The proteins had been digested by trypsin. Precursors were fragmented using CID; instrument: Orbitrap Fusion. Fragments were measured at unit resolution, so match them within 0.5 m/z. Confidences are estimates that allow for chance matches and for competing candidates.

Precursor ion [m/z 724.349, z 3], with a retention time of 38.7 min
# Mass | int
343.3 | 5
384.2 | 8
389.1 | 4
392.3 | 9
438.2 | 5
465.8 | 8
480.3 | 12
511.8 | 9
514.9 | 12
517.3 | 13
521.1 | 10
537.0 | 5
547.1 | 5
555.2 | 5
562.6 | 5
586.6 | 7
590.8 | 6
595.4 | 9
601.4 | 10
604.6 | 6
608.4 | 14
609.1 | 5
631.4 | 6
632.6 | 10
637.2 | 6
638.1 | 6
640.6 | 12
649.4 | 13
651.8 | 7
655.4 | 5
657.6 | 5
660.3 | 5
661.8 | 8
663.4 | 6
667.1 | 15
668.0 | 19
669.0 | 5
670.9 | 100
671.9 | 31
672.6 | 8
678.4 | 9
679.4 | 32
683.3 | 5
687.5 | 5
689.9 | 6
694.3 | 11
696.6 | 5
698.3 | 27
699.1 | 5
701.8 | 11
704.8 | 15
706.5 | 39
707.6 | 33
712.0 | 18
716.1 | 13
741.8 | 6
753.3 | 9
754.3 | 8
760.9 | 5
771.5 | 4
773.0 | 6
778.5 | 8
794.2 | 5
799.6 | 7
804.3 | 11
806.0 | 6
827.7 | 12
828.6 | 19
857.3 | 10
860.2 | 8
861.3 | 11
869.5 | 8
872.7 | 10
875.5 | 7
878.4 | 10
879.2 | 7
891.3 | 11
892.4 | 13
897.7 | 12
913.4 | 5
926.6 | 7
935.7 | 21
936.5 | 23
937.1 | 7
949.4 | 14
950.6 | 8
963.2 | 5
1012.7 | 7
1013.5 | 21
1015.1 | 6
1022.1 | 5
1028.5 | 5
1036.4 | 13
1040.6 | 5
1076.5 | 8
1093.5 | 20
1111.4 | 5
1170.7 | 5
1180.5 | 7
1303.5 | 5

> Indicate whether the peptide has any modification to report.
No.

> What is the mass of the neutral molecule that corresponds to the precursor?
The value is 2170.025 Da, the product of (m/z − 1.00728) and 3.

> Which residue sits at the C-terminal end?
Lysine, i.e. K.

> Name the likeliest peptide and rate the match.
GDKDMQTVMHHMQDKLEK 99%

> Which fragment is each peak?
514.9 -> y8^2+ | 517.3 -> y4 | 547.1 -> b5 | 640.6 -> b11^2+ or y10-NH3^2+ | 667.1 -> y16^3+ | 698.3 -> y11^2+ | 706.5 -> b12^2+ | 827.7 -> b14^2+ | 857.3 -> b8-H2O | 875.5 -> b8 | 878.4 -> y14^2+ | 891.3 -> y7 | 1028.5 -> y8

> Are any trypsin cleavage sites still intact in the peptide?
2, on the C-terminal side of K3 and K15.

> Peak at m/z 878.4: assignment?
m/z 878.4 is assigned as y14^2+, that is, the last 14 residues (MQTVMHHMQDKLEK), charge 2+.

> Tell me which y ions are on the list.
y4, y7, y8, y11, y14 and y16.